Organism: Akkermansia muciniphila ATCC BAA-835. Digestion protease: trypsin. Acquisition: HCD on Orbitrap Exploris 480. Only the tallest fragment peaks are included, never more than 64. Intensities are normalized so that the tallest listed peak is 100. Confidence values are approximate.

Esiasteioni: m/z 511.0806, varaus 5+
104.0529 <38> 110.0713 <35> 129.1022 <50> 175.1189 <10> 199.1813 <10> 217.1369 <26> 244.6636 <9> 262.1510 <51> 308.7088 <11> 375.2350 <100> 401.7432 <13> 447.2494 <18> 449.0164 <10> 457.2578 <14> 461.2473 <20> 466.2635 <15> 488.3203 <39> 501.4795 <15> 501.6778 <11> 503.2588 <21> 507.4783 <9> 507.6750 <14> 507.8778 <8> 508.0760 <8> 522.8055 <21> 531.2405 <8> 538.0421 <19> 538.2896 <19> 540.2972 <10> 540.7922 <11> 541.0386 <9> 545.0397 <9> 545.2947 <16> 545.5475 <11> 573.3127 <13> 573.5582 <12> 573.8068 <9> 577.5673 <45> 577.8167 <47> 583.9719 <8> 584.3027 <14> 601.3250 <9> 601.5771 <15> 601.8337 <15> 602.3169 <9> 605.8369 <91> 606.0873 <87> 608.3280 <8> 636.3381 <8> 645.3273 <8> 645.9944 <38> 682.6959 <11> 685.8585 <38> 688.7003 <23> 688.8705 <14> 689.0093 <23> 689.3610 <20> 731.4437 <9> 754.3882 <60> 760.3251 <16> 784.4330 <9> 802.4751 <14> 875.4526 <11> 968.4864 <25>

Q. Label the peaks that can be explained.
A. {"175.12": "y1", "262.15": "y2", "375.24": "y3", "488.32": "y4", "244.66": "y4(2+)", "308.71": "y5(2+)", "731.44": "y6", "802.48": "y7", "401.74": "y7(2+)", "466.26": "y8(2+)", "522.81": "y9(2+)", "760.33": "b6", "685.86": "b11(2+)", "754.39": "b12(2+)", "503.26": "b12(3+)", "875.45": "b14(2+)", "583.97": "b14(3+)", "968.49": "b16(2+)", "645.99": "b16(3+)", "457.26": "y8-18(2+)", "217.14": "a2", "507.48": "parent-18(5+)", "507.68": "parent-17(5+)", "104.05": "immonium M", "110.07": "immonium H", "507.88": "parent-17(5+) M+1", "508.08": "parent-17(5+) M+2", "584.30": "b14(3+) M+1"}

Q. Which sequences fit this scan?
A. MLERDDLERIVHLEADKLISR - 99%

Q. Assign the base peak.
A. The ion at m/z 375.2350 is y3, corresponding to the last 3 residues (ISR), charge 1+.

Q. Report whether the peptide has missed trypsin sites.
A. Uncut after R4, R9 and K17; total 3.

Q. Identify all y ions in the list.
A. y1, y2, y3, y4, y5, y6, y7, y8 and y9.